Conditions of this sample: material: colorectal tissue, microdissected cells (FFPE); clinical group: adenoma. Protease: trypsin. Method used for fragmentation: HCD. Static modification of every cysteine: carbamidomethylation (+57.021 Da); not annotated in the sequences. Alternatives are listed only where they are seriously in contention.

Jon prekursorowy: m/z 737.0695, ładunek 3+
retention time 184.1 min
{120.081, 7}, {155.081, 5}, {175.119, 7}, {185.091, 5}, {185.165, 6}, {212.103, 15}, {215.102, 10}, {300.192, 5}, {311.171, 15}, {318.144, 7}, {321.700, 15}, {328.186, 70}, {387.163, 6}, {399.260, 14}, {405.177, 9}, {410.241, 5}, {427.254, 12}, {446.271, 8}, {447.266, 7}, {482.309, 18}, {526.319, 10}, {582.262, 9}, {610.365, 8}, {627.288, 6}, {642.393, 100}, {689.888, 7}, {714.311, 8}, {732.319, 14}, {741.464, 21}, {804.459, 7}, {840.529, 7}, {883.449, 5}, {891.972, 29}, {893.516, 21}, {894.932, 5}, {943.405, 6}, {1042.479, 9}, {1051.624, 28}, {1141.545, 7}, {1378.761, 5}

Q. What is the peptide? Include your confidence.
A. VDLVPGYSPTEPNVVPVSALR (confidence 99%)

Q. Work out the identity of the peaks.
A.
155.081: int PG
175.119: y1+
185.091: int SP
212.103: int PN
215.102: b2+
300.192: a3+
311.171: int PNV
318.144: int PGY
321.700: y6++
328.186: b3+
399.260: a4+
405.177: int PGYS
410.241: int PNVV
427.254: b4+
446.271: y4+
526.319: y10++
642.393: y6+
689.888: y13++
741.464: y7+
840.529: y8+
891.972: y17++
1051.624: y10+
1378.761: y13+

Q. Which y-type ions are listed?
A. y1, y4, y6, y7, y8, y10, y13 and y17.

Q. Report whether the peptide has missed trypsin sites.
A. Missed sites: 0.

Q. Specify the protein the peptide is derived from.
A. Putative GTP-binding protein 6 (GTPBP6, O43824), residues 420 to 440.

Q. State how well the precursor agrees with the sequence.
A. Referenced to the computed m/z of 737.0670, the error is +3.5 ppm.